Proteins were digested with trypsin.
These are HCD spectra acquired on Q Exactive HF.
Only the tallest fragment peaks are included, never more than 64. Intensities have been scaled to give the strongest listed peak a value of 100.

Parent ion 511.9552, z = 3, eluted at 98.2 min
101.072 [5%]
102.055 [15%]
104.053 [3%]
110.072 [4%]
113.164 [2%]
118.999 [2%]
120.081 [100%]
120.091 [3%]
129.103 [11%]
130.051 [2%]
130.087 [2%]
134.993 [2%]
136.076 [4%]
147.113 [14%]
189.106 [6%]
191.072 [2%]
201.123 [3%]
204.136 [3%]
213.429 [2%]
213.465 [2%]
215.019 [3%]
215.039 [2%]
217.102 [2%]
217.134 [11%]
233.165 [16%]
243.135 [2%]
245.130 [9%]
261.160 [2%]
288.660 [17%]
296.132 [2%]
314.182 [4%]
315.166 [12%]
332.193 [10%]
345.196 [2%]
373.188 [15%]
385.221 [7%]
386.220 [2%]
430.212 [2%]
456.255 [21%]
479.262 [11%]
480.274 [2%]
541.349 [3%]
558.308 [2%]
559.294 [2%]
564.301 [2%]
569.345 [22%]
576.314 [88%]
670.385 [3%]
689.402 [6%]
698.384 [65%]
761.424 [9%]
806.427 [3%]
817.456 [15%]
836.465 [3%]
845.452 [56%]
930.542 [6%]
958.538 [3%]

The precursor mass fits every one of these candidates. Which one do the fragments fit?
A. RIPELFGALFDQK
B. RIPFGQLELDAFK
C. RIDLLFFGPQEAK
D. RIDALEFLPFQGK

D.

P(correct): 0.99
Annotation:
m/z 101.072: imm Q
m/z 102.055: imm E
m/z 120.081: imm F
m/z 129.103: y1-H2O
m/z 130.087: y1-NH3
m/z 147.113: y1
m/z 204.136: y2
m/z 217.134: int. PF-CO
m/z 233.165: int. FL-CO
m/z 243.135: int. LE
m/z 245.130: int. PF
m/z 261.160: int. FL
m/z 288.660: y5++
m/z 314.182: y3-H2O
m/z 315.166: y3-NH3
m/z 332.193: y3
m/z 373.188: int. PFQ
m/z 385.221: b3
m/z 430.212: int. PFQG
m/z 456.255: b4
m/z 479.262: y4
m/z 541.349: a5
m/z 559.294: y5-NH3
m/z 569.345: b5
m/z 576.314: y5
m/z 670.385: a6
m/z 689.402: y6
m/z 698.384: b6
m/z 817.456: a7
m/z 836.465: y7
m/z 845.452: b7
m/z 930.542: a8
m/z 958.538: b8